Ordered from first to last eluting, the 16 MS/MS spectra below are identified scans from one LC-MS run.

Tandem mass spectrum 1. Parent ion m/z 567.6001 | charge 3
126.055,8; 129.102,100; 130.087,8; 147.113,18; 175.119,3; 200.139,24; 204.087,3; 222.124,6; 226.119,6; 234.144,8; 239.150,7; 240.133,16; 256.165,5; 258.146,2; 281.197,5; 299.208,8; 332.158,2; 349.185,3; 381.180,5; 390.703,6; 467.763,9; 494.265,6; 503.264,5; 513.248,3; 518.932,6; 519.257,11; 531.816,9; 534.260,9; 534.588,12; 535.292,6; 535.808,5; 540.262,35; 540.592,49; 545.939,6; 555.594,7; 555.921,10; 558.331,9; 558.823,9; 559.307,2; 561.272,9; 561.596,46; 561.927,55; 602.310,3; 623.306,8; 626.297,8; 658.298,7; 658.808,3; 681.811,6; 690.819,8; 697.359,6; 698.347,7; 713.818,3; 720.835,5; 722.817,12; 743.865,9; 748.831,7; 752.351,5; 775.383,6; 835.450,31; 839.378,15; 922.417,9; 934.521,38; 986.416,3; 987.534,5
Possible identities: {"QKESNKM(ox)SEELM(ox)SK": "secure"}
Mods: oxidation on M7 and oxidation on M12; Elemental formula: C67H117N19O28S2; Protein match: Reticulocyte-binding protein 2-like a (AWC38_SpisGene16895, A0A2B4RPI5); Precursor neutral mass: 1699.778 Da; Residues the ladder does not order: Q1-K2, S4-K6
Assignments:
129.102	y1-H2O+
130.087	y1-NH3+
147.113	y1+
234.144	y2+
239.150	b2-H2O+
240.133	b2-NH3+
349.185	b6-H2O++
381.180	y3+
494.265	y4+
559.307	y5-CH4SO+
561.596	parent-H2O+++
561.927	parent-NH3+++
623.306	y5+
626.297	y11-CH4SO++
658.298	y11++
690.819	y12-CH4SO++
697.359	b6-H2O+
698.347	b6-NH3+
713.818	y12-H2O++
722.817	y12++
752.351	y6+
775.383	y7-CH4SO+
839.378	y7+
922.417	y8-CH4SO+
986.416	y8+

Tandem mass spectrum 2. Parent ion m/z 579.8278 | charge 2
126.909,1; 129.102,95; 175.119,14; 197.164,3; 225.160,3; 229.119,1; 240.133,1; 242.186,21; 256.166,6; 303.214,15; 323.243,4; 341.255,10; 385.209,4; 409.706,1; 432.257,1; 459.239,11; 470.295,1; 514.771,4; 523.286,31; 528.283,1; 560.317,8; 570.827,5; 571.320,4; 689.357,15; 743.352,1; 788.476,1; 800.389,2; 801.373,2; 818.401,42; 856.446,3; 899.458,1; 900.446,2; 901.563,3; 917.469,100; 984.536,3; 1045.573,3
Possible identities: {"LKVEEQEKR": "secure"}
Mods: none; Elemental formula: C49H87N15O17; Protein match: Coronin (CORO6, A0A2B4SB25); Precursor neutral mass: 1157.641 Da; Residues the ladder does not order: none
Assignments:
175.119	y1+
225.160	b2-NH3+
229.119	int(VE)
242.186	b2+
303.214	y2+
323.243	b3-H2O+
341.255	b3+
409.706	y6++
432.257	y3+
459.239	y7++
470.295	b4+
514.771	y8-NH3++
523.286	y8++
560.317	y4+
570.827	parent-H2O++
571.320	parent-NH3++
689.357	y5+
800.389	y6-H2O+
801.373	y6-NH3+
818.401	y6+
856.446	b7+
899.458	y7-H2O+
900.446	y7-NH3+
917.469	y7+
984.536	b8+
1045.573	y8+

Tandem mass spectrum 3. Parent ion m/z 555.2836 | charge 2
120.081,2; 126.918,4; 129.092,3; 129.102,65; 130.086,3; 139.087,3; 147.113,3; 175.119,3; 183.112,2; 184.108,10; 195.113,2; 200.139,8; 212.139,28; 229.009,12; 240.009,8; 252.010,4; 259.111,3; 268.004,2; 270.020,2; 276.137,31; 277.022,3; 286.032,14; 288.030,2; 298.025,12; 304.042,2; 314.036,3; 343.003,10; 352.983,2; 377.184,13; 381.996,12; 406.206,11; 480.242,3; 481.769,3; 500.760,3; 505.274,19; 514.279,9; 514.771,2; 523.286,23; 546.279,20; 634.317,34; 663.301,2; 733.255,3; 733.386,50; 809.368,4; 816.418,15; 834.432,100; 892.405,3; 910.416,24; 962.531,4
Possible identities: {"M(ox)KTVEVSGSR": "secure"}
Mods: oxidation on M1; Elemental formula: C44H80N14O17S; Protein match: Spectrin beta chain, non-erythrocytic 1 (SPTBN1, A0A2B4S1N6); Precursor neutral mass: 1108.553 Da; Residues the ladder does not order: S7-S9
Assignments:
175.119	y1+
212.139	b2-CH4SO+
259.111	b2-NH3+
276.137	b2+
377.184	b3+
406.206	y4+
481.769	y9++
505.274	y5+
523.286	parent-CH4SO++
546.279	parent-H2O++
634.317	y6+
733.386	y7+
816.418	y8-H2O+
834.432	y8+
962.531	y9+

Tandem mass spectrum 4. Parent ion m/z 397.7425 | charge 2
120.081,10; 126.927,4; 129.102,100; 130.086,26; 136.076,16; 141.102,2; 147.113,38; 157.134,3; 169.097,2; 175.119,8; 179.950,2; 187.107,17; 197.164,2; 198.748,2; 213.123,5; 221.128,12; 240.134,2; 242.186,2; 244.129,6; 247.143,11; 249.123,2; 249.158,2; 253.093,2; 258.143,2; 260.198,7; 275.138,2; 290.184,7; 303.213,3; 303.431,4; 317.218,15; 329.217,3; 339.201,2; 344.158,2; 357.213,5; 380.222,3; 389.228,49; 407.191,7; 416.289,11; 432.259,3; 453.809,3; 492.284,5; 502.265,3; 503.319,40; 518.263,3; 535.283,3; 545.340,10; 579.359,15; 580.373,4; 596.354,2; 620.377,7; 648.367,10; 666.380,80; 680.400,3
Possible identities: {"KYSVGIK": "secure"}
Mods: none; Elemental formula: C37H63N9O10; Protein match: Isocitrate dehydrogenase [NADP] (IDH1, A0A2B4RQX8); Precursor neutral mass: 793.470 Da; Residues the ladder does not order: none
Assignments:
129.102	y1-H2O+
130.086	y1-NH3+
136.076	Y immonium
147.113	y1+
169.097	int(SV-H2O)
187.107	int(SV)
242.186	y2-H2O+
244.129	int(SVG)
260.198	y2+
275.138	b2-NH3+
317.218	y3+
357.213	int(SVGI)
389.228	parent-NH3++
407.191	int(YSVG)
416.289	y4+
503.319	y5+
518.263	b5-NH3+
535.283	b5+
620.377	a6+
648.367	b6+
666.380	y6+

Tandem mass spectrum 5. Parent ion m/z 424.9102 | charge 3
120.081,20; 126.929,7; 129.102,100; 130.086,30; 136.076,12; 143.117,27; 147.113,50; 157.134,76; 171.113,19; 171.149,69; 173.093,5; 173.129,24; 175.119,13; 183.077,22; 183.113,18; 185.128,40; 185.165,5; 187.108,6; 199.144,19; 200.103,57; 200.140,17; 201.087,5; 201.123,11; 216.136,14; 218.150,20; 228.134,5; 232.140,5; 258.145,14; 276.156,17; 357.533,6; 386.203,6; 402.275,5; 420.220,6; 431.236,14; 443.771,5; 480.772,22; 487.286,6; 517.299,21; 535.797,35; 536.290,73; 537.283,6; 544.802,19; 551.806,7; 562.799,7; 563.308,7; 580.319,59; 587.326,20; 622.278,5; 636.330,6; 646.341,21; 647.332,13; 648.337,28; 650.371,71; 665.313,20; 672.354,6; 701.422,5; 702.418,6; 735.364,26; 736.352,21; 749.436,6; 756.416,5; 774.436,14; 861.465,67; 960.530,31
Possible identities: {"LAQVSKEIQEK": "secure"}
Mods: none; Elemental formula: C55H97N15O19; Protein match: carbonyl reductase (NADPH) (CBR1, A0A2B4SDZ8); Precursor neutral mass: 1271.709 Da; Residues the ladder does not order: I8-Q9
Assignments:
129.102	y1-H2O+
130.086	y1-NH3+
147.113	y1+
157.134	a2+
185.128	b2+
187.108	int(VS)
200.103	int(AQ)
200.140	int(QV-CO)
216.136	int(SK)
228.134	int(QV)
258.145	y2-H2O+
276.156	y2+
386.203	y3-H2O+
431.236	y7++
480.772	y8++
517.299	y4+
535.797	y9-H2O++
536.290	y9-NH3++
544.802	y9++
580.319	y10++
646.341	y5+
756.416	b7+
774.436	y6+
861.465	y7+
960.530	y8+

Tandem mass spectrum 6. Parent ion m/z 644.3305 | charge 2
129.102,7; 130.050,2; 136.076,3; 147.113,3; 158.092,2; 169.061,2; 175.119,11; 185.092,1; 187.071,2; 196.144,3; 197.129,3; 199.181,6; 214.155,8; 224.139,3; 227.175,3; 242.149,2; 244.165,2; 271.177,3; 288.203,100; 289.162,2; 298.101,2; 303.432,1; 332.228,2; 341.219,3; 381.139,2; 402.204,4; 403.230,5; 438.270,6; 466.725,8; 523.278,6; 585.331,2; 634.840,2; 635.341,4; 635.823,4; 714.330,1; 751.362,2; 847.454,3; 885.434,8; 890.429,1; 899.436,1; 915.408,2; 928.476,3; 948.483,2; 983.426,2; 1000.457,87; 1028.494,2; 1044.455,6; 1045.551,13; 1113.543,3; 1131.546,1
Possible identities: {"IIEEREDDLR": "secure"}
Mods: none; Elemental formula: C53H90N16O21; Protein match: Spectrin alpha chain, non-erythrocytic 1 (Sptan1, A0A2B4S4N9); Precursor neutral mass: 1286.646 Da; Residues the ladder does not order: R5-D7
Assignments:
158.092	y1-NH3+
175.119	y1+
199.181	a2+
227.175	b2+
271.177	y2-NH3+
288.203	y2+
402.204	y6++
403.230	y3+
466.725	y7++
635.823	parent-NH3++
885.434	b7+
983.426	b8-NH3+
1000.457	b8+
1044.455	y8-NH3+
1113.543	b9+

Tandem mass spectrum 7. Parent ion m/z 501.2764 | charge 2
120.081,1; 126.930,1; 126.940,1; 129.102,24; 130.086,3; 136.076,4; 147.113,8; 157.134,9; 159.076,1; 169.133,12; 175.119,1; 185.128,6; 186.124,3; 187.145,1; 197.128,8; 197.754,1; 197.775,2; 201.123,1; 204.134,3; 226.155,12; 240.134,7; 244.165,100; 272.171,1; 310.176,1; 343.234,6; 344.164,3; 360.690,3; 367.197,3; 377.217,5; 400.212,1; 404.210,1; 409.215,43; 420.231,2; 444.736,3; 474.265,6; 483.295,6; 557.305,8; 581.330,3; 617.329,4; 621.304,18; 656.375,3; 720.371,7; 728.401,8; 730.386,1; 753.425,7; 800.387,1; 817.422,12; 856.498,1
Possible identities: {"LAPVM(ox)TTPR": "secure"}
Mods: oxidation on M5; Elemental formula: C43H76N12O13S; Protein match: Tight junction protein ZO-1 (TJP1, A0A2B4RRX7); Precursor neutral mass: 1000.538 Da; Residues the ladder does not order: none
Assignments:
157.134	a2+
175.119	y1+
185.128	b2+
272.171	y2+
344.164	int(PVM(ox))
360.690	y6++
377.217	y7-CH4SO++
400.212	y7-H2O++
409.215	y7++
444.736	y8++
474.265	y4+
557.305	y5-CH4SO+
621.304	y5+
656.375	y6-CH4SO+
720.371	y6+
730.386	b7+
753.425	y7-CH4SO+
800.387	y7-NH3+
817.422	y7+

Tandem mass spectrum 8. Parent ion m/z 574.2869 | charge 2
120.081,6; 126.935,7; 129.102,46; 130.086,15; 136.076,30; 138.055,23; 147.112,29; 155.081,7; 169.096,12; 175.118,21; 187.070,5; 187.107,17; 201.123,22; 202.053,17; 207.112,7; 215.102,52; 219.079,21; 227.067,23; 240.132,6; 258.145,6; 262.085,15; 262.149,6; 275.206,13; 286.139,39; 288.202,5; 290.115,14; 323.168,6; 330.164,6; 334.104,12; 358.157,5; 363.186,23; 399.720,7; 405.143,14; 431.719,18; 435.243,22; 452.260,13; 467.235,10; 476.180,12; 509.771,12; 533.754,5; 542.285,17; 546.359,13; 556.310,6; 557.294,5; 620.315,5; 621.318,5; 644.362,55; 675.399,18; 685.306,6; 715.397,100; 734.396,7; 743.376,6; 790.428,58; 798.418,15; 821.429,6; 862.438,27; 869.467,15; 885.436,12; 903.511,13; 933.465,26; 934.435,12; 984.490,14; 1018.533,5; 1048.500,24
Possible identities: {"VDAM(ox)AAPLSEK": "secure"}
Mods: oxidation on M4; Elemental formula: C48H82N12O18S; Protein match: Spectrin beta chain, non-erythrocytic 1 (SPTBN1, A0A2B4S1X7); Precursor neutral mass: 1146.559 Da; Residues the ladder does not order: A6-L8, S9-E10
Assignments:
129.102	y1-H2O+
130.086	y1-NH3+
147.112	y1+
187.107	a2+
215.102	b2+
240.132	int(AAP)
258.145	a3+
286.139	b3+
290.115	int(AM(ox)A)
330.164	int(LSE)
334.104	int(DAM(ox))
363.186	y3+
399.720	y8-CH4SO++
405.143	int(DAM(ox)A)
431.719	y8++
467.235	y9++
542.285	parent-CH4SO++
644.362	y6+
715.397	y7+
862.438	y8+
869.467	y9-CH4SO+
933.465	y9+
984.490	y10-CH4SO+
1048.500	y10+

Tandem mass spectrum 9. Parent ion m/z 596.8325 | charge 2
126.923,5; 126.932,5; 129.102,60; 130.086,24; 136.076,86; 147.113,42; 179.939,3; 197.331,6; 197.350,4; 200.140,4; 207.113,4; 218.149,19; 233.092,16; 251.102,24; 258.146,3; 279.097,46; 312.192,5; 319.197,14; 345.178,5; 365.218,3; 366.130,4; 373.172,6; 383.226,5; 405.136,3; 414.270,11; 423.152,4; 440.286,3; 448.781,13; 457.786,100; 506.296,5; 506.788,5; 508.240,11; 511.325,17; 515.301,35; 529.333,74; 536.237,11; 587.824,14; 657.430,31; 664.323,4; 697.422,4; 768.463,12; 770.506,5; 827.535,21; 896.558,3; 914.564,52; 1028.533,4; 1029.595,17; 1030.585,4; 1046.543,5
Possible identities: {"YDSGLKPLTAK": "secure"}
Mods: none; Elemental formula: C54H89N13O17; Protein match: Carbonic anhydrase (ca2, A0A2B4S3Q4); Precursor neutral mass: 1191.650 Da; Residues the ladder does not order: P7-L8
Assignments:
129.102	y1-H2O+
130.086	y1-NH3+
136.076	Y immonium
147.113	y1+
200.140	y2-H2O+
218.149	y2+
251.102	a2+
258.146	int(SGL)
279.097	b2+
312.192	int(PLT)
319.197	y3+
366.130	b3+
373.172	int(DSGL)
383.226	int(PLTA)
405.136	b4-H2O+
414.270	y8++
423.152	b4+
440.286	int(KPLT)
448.781	y9-H2O++
457.786	y9++
506.296	y10-H2O++
506.788	y10-NH3++
508.240	a5+
511.325	y5-H2O+
515.301	y10++
529.333	y5+
536.237	b5+
587.824	parent-H2O++
657.430	y6+
664.323	b6+
770.506	y7+
827.535	y8+
896.558	y9-H2O+
914.564	y9+
1028.533	b10-H2O+
1029.595	y10+
1046.543	b10+

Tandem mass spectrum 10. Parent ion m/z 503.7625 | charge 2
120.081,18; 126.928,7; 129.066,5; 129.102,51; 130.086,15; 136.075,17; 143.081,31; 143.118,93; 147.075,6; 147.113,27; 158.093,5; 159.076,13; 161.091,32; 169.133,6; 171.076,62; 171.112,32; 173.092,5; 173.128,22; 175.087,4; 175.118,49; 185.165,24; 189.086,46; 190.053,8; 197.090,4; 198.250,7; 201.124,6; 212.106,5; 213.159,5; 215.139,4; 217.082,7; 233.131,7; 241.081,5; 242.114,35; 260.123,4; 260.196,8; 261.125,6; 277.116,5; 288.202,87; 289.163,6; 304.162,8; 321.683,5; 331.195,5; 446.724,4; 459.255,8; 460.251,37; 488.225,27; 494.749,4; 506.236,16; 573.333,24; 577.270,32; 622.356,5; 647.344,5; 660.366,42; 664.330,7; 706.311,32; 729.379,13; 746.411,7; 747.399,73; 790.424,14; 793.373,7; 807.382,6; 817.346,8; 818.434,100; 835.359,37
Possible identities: {"STASSLGDLR": "secure"}
Mods: none; Elemental formula: C40H71N13O17; Protein match: Talin-1 (TLN1, A0A2B4RDD9); Precursor neutral mass: 1005.510 Da; Residues the ladder does not order: S1-T2, G7-D8
Assignments:
143.118	int(LG-CO)
158.093	y1-NH3+
159.076	int(AS)
161.091	a2+
171.076	b2-H2O+
171.112	int(LG)
173.092	int(TA)
173.128	int(SL-CO)
175.118	y1+
189.086	b2+
201.124	int(SL)
242.114	b3-H2O+
260.123	b3+
288.202	y2+
321.683	y6-H2O++
460.251	y4+
573.333	y5+
660.366	y6+
747.399	y7+
818.434	y8+

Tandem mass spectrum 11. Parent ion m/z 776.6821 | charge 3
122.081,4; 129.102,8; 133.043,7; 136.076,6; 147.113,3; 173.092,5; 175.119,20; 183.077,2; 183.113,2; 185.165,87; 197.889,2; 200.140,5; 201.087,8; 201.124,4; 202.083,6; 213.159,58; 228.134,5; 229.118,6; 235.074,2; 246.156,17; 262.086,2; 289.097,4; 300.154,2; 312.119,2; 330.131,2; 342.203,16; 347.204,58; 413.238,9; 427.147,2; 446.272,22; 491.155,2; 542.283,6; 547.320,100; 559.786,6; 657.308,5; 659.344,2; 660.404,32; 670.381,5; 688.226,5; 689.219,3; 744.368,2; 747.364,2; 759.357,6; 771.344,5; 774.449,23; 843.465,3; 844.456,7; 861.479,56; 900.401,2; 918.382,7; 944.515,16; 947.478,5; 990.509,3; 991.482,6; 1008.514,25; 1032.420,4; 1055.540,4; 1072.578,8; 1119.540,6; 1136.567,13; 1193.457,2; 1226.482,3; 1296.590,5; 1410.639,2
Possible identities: {"LVEAEDNM(ox)NC(cam)QM(ox)SNITVTAR": "secure"}
Mods: oxidation on M8, carbamidomethylation on C10 and oxidation on M12; Elemental formula: C91H154N28O37S3; Protein match: Small nuclear ribonucleoprotein Sm D3 (snrpd3, A0A2B4RLC4); Precursor neutral mass: 2327.024 Da; Residues the ladder does not order: L1-V2, N7-M8, N9-C10
Assignments:
133.043	C(cam) immonium
173.092	int(TA)
175.119	y1+
183.077	int(EA-H2O)
183.113	int(TV-H2O)
185.165	a2+
200.140	int(NI-CO)
201.087	int(EA)
201.124	int(TV)
202.083	int(SN)
213.159	b2+
228.134	int(NI)
229.118	int(VE)
235.074	int(M(ox)S)
246.156	y2+
262.086	int(NM(ox))
289.097	int(C(cam)Q)
300.154	int(VEA)
312.119	int(EAE-H2O)
330.131	int(EAE)
342.203	b3+
347.204	y3+
413.238	b4+
446.272	y4+
491.155	int(DNM(ox)N)
542.283	b5+
547.320	y5+
559.786	y10-H2O++
657.308	b6+
660.404	y6+
774.449	y7+
843.465	y8-H2O+
844.456	y8-NH3+
861.479	y8+
918.382	b8+
944.515	y9-CH4SO+
990.509	y9-H2O+
991.482	y9-NH3+
1008.514	y9+
1072.578	y10-CH4SO+
1119.540	y10-NH3+
1136.567	y10+
1410.639	y12+

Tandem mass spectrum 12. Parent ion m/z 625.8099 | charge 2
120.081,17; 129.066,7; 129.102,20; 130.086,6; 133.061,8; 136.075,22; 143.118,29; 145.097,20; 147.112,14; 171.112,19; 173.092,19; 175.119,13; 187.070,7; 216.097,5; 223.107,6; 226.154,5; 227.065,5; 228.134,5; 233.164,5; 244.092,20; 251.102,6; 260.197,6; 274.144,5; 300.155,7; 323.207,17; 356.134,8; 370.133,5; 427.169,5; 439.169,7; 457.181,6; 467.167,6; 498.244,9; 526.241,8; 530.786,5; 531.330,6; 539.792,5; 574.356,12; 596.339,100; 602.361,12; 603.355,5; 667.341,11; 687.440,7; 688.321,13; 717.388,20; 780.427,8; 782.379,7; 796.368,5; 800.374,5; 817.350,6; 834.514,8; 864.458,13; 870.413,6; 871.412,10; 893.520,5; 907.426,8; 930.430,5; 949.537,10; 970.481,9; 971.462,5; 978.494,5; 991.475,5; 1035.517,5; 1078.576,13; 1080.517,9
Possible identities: {"GASGNFDAAALTR": "secure"}
Mods: none; Elemental formula: C52H83N17O19; Protein match: Chromodomain-helicase-DNA-binding protein 5 (Chd5, A0A2B4SC18); Precursor neutral mass: 1249.605 Da; Residues the ladder does not order: G1-A2, A8-T12
Assignments:
120.081	F immonium
129.066	b2+
175.119	y1+
216.097	b3+
370.133	b5-NH3+
602.361	y6+
717.388	y7+
864.458	y8+
978.494	y9+
1035.517	y10+

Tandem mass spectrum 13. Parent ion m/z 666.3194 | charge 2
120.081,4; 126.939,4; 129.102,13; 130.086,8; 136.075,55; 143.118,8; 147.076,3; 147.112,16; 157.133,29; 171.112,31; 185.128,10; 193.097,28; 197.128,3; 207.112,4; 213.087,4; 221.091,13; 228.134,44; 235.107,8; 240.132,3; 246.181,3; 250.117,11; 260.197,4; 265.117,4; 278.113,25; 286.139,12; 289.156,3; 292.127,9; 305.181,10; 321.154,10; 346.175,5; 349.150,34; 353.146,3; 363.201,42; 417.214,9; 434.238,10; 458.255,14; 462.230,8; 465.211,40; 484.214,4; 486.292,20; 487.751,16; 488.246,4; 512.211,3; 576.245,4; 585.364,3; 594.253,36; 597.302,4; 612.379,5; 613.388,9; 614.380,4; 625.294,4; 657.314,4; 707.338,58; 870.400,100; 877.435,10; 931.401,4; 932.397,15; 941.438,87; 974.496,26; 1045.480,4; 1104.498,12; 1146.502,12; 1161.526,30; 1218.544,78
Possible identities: {"IGGYAYLEC(cam)SAK": "secure"}
Mods: carbamidomethylation on C9; Elemental formula: C59H90N14O19S; Protein match: Transforming protein RhoA (Rhoa, A0A2B4SHM1); Precursor neutral mass: 1330.624 Da; Residues the ladder does not order: S10-A11
Assignments:
129.102	y1-H2O+
130.086	y1-NH3+
136.075	Y immonium
143.118	a2+
147.112	y1+
171.112	b2+
193.097	int(GY-CO)
207.112	int(YA-CO)
221.091	int(GY)
228.134	b3+
235.107	int(YA)
278.113	int(GGY)
292.127	int(GYA)
305.181	y3+
349.150	int(GGYA)
434.238	a5+
462.230	b5+
465.211	y4+
576.245	y5-H2O+
594.253	y5+
597.302	a6+
625.294	b6+
657.314	parent-H2O++
707.338	y6+
870.400	y7+
941.438	y8+
1104.498	y9+
1161.526	y10+
1218.544	y11+

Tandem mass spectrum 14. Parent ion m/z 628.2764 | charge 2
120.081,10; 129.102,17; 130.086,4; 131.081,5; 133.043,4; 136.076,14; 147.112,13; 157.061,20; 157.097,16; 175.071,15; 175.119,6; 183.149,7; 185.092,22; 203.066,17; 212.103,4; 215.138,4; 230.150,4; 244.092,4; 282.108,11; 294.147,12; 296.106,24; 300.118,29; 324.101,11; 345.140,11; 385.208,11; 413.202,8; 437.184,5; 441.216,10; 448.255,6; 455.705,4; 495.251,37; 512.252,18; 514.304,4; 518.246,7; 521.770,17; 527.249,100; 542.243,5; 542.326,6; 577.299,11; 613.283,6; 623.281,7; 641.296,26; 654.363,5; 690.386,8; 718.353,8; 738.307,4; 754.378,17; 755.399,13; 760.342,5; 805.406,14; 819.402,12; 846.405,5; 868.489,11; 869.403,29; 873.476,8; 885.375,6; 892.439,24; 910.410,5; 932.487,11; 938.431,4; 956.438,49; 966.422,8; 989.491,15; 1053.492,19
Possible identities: {"SDPSDIEAFM(ox)K": "secure"}
Mods: oxidation on M10; Elemental formula: C53H82N12O21S; Protein match: phosphoenolpyruvate mutase (3, A0A2B4SAQ4); Precursor neutral mass: 1254.538 Da; Residues the ladder does not order: S1-D2
Assignments:
120.081	F immonium
129.102	y1-H2O+
130.086	y1-NH3+
147.112	y1+
157.097	int(PS-CO)
175.071	a2+
185.092	int(PS)
203.066	b2+
230.150	y2-CH4SO+
282.108	b3-H2O+
294.147	y2+
300.118	b3+
413.202	int(PSDI)
441.216	y3+
448.255	y4-CH4SO+
495.251	y9-CH4SO++
512.252	y4+
518.246	y9-H2O++
527.249	y9++
542.243	int(PSDIE)
577.299	y5-CH4SO+
613.283	int(PSDIEA)
623.281	y5-H2O+
641.296	y5+
690.386	y6-CH4SO+
754.378	y6+
805.406	y7-CH4SO+
869.403	y7+
892.439	y8-CH4SO+
938.431	y8-H2O+
956.438	y8+
989.491	y9-CH4SO+
1053.492	y9+

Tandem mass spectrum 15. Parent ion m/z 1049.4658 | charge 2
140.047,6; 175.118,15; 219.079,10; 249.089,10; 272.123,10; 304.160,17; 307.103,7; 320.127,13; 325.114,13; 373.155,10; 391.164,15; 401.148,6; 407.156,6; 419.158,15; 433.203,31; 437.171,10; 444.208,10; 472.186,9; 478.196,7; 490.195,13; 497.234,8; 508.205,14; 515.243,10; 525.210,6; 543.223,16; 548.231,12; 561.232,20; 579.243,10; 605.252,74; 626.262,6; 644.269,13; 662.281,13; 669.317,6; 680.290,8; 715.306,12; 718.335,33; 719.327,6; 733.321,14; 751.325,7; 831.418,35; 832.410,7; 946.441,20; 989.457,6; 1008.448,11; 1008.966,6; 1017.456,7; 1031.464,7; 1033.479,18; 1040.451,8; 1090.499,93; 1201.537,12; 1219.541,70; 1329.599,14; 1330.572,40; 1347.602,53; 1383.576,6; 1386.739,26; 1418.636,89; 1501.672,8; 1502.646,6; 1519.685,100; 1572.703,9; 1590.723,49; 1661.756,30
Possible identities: {"TSTM(ox)AATAQEGSDLLGDEER": "secure"}
Mods: oxidation on M4; Elemental formula: C82H136N24O38S; Protein match: Uncharacterized protein (AWC38_SpisGene11388, A0A2B4S690); Precursor neutral mass: 2096.917 Da; Residues the ladder does not order: T1-M4
Assignments:
175.118	y1+
219.079	int(M(ox)A)
249.089	int(TM(ox))
272.123	b3-H2O+
304.160	y2+
320.127	int(TM(ox)A)
391.164	int(TM(ox)AA)
407.156	int(STM(ox)A)
419.158	b4-H2O+
433.203	y3+
437.171	b4+
444.208	b5-CH4SO+
490.195	b5-H2O+
508.205	b5+
515.243	b6-CH4SO+
548.231	y4+
561.232	b6-H2O+
579.243	b6+
605.252	y5+
662.281	b7-H2O+
680.290	b7+
718.335	y6+
733.321	b8-H2O+
751.325	b8+
831.418	y7+
946.441	y8+
1033.479	y9+
1040.451	parent-H2O++
1090.499	y10+
1201.537	y11-H2O+
1219.541	y11+
1329.599	y12-H2O+
1330.572	y12-NH3+
1347.602	y12+
1418.636	y13+
1501.672	y14-H2O+
1502.646	y14-NH3+
1519.685	y14+
1572.703	y15-H2O+
1590.723	y15+
1661.756	y16+

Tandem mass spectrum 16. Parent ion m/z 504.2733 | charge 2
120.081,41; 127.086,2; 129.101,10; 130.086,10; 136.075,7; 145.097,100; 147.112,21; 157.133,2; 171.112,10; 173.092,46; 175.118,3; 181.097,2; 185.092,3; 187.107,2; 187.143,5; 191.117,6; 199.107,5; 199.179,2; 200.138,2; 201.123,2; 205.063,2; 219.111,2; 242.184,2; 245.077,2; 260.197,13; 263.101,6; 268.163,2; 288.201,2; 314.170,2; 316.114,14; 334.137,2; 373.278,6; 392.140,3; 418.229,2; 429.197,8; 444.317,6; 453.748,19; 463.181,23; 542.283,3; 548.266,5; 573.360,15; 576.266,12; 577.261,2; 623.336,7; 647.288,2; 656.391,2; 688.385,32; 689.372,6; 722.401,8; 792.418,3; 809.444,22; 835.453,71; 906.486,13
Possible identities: {"TAFDEAIIK": "secure"}
Mods: none; Elemental formula: C46H74N10O15; Protein match: 14-3-3 protein epsilon (YWHAE, A0A2B4S4C9); Precursor neutral mass: 1006.532 Da; Residues the ladder does not order: none
Assignments:
120.081	F immonium
129.101	y1-H2O+
130.086	y1-NH3+
145.097	a2+
147.112	y1+
173.092	b2+
191.117	int(AF-CO)
219.111	int(AF)
242.184	y2-H2O+
245.077	int(DE)
260.197	y2+
263.101	int(FD)
314.170	int(EAI)
316.114	int(DEA)
334.137	int(AFD)
373.278	y3+
392.140	int(FDE)
418.229	y7++
429.197	int(DEAI)
444.317	y4+
453.748	y8++
463.181	int(AFDE)
573.360	y5+
688.385	y6+
835.453	y7+
906.486	y8+

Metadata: Biological source: Stylophora pistillata. The study asks how two pocilloporid corals, Stylophora pistillata and Pocillopora damicornis, adjust their proteomes to ocean acidification. Colonies were kept for about two months in seawater at control (~480 ppm), moderate (~940 ppm) or high (~2800 ppm) pCO2, and whole-body tissue was analysed by label-free quantitative proteomics with three or more replicates per species and treatment. Sample conditions: material: whole body tissue; treatment: seawater pCO2 ~940 ppm; time: 62 days; medium: seawater at 28 C; method: Q Exactive HF, label-free. Protein cleavage by trypsin. The peptide ions were fragmented by HCD.